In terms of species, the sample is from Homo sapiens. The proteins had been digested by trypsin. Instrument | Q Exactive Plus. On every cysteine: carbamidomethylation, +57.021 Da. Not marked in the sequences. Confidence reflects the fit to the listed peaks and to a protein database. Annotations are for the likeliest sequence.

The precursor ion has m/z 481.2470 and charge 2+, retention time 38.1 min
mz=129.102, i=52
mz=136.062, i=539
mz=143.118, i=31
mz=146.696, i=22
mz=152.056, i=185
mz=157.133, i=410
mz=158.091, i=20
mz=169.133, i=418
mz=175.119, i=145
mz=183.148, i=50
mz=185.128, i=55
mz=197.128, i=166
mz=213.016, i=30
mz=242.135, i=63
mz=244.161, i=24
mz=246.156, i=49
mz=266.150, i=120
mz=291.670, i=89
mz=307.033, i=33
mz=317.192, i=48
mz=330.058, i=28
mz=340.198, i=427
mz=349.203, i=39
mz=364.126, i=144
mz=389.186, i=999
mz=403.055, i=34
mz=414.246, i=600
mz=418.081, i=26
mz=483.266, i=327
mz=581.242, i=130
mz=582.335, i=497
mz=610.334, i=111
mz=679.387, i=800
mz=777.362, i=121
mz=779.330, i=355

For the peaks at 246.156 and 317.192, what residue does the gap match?
Taking the difference yields 71.036, in agreement with alanine (A), residue mass 71.037.

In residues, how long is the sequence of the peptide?
Length: 9 residues.

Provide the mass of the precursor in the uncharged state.
It is 960.479 Da, since (m/z − 1.00728) × 2 gives that value.

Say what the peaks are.
mz,ion
175.119,y1+ +R
246.156,y2+ +A
317.192,y3+ +A
414.246,y4+ +P
581.242,y5+ +S[Phospho]
777.362,y7+ +PV
389.186,y7++
185.128,b2+ +AL
158.091,y1-NH3+
483.266,y5-H3PO4+
242.135,y5-H3PO4++
582.335,y6-H3PO4+
291.670,y6-H3PO4++
679.387,y7-H3PO4+
340.198,y7-H3PO4++
157.133,a2+
169.133,internal PV-CO
197.128,internal PV
364.126,internal PVS[Phospho]

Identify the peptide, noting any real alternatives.
  ALPVS[Phospho]PAAR [very high, 99%]

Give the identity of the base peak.
Peak at m/z 389.186, assigned y7++: the last 7 residues (PVSPAAR), charge 2+.